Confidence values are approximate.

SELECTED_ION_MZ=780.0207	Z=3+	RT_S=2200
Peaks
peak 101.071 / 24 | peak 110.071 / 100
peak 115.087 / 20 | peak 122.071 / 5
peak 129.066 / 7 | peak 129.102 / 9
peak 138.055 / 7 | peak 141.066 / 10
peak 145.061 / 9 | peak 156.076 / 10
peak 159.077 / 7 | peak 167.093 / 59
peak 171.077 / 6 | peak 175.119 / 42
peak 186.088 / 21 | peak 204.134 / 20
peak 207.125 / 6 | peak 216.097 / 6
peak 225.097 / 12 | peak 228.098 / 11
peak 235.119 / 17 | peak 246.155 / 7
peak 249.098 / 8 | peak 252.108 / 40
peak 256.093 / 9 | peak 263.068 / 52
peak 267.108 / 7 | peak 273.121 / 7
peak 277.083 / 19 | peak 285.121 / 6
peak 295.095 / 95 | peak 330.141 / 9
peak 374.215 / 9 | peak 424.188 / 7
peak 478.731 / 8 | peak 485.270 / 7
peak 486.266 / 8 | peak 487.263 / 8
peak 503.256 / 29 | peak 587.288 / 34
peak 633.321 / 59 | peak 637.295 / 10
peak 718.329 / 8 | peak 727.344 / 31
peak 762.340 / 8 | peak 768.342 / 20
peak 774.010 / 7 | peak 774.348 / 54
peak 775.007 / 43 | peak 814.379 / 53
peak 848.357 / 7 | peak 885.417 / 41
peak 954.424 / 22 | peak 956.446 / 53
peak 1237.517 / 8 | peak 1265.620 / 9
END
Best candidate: (+57.02)-QSGTPHAETSSGGQAASSHEQAR [85%]; other [15%]
PTMs: carbamidomethylation on the N-terminus
Chemical formula: C91H144N34O39
Precursor error: +3.1 ppm
Explained intensity: 52%
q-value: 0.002
Species: Homo sapiens
Residues whose order the peaks leave open: P5-Q14, S18-H19
Fragment assignments:
y1	175.119
y2	246.155
y3	374.215
y4	503.256
y6	727.344
y7	814.379
y8	885.417
y9	956.446
y9++	478.731
y19++	954.424
b1	186.088
b2	273.121
b3	330.141
b2-NH3	256.093
b7-H2O	718.329
b8-NH3	848.357
b8-H2O++	424.188
b13-NH3	1237.517
parent-H2O+++	774.010
parent-NH3+++	774.348
GT-H2O internal	141.066
SG internal	145.061
GT internal	159.077
PH-CO internal	207.125
SH internal	225.097
PH internal	235.119
HE-H2O internal	249.098
HE internal	267.108
immonium Q	101.071
immonium H	110.071

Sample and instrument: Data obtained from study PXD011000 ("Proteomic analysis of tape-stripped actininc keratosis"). Organism(s): Homo sapiens. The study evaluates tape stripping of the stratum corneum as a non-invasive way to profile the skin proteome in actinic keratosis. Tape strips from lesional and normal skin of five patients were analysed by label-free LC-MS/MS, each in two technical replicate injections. The sample: material: skin stratum corneum (tape strip); clinical group: normal skin. The protein sample was treated with trypsin for digestion. Acquired on Q Exactive with HCD.